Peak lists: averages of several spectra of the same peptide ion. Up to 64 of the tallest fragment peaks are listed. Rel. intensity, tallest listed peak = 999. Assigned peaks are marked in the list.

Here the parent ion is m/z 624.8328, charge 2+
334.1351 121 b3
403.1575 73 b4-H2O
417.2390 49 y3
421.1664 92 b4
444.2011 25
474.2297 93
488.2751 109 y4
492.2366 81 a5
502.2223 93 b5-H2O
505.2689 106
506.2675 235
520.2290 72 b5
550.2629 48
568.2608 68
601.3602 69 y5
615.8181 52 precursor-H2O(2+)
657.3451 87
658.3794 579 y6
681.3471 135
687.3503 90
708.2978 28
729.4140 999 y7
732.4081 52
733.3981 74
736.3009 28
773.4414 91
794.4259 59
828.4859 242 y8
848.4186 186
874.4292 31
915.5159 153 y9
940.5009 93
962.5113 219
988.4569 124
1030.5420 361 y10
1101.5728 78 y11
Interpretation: FADSVAGLALER
ID confidence: 0.99
Formula: C55H89N15O18
Calculated mass: 1247.6510 Da
Share of listed intensity explained: 63%
Cleavages seen: 9 of 11
Order not shown by the fragments: L10-R12

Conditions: Sampled organism(s): Zea mays. Peptide fragmentation: CID.